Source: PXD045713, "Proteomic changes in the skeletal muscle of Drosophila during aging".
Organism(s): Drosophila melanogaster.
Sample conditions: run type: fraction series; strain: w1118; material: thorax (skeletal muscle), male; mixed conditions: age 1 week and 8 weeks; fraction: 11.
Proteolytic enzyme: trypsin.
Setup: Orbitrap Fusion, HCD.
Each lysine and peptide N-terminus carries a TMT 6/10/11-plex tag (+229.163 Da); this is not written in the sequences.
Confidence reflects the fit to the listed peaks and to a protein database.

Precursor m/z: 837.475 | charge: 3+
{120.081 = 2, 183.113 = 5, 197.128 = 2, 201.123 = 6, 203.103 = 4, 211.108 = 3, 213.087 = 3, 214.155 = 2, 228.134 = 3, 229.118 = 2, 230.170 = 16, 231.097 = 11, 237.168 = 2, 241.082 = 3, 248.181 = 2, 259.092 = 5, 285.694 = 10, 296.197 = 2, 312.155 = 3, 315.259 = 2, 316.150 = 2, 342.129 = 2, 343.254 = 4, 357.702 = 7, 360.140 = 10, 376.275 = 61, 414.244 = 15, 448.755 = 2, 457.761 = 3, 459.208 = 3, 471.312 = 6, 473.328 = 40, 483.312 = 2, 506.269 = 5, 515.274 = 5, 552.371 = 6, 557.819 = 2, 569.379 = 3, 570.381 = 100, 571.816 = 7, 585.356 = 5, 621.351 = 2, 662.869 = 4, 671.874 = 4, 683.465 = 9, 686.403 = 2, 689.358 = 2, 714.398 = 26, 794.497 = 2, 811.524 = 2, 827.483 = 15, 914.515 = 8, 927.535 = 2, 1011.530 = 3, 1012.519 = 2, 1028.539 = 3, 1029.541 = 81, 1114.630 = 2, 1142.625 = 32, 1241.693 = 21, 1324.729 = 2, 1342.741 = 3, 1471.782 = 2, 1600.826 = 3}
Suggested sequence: IQNELSDIVTEEVQIPPK (confidence 99%)
Modifications: only the fixed ones
Chemical formula: C106[13C]8H190N24[15N]2O36
Protein: Drosophila dodeca-satellite protein 1 (Dp1, Q9U982)
Position in protein: 661-678
Precursor neutral mass: 2509.403 Da
Interpreted peaks:
376.275 → y1+
473.328 → y2+
237.168 → y2++
570.381 → y3+
285.694 → y3++
683.465 → y4+
811.524 → y5+
343.254 → b1+
471.312 → b2+
585.356 → b3+
714.398 → b4+
827.483 → b5+
914.515 → b6+
1029.541 → b7+
1142.625 → b8+
1241.693 → b9+
1342.741 → b10+
1471.782 → b11+
1600.826 → b12+
552.371 → y3-H2O+
794.497 → y5-NH3+
1011.530 → b7-H2O+
1012.519 → b7-NH3+
1324.729 → b10-H2O+
315.259 → a1+
686.403 → a4+
1114.630 → a8+
183.113 → int. LS-H2O
201.123 → int. LS
203.103 → int. TE-CO
213.087 → int. TE-H2O
228.134 → int. VQ
229.118 → int. DI
231.097 → int. TE
241.082 → int. EE-H2O
259.092 → int. EE
316.150 → int. LSD
342.129 → int. TEE-H2O
360.140 → int. TEE
459.208 → int. VTEE
230.170 → intact tag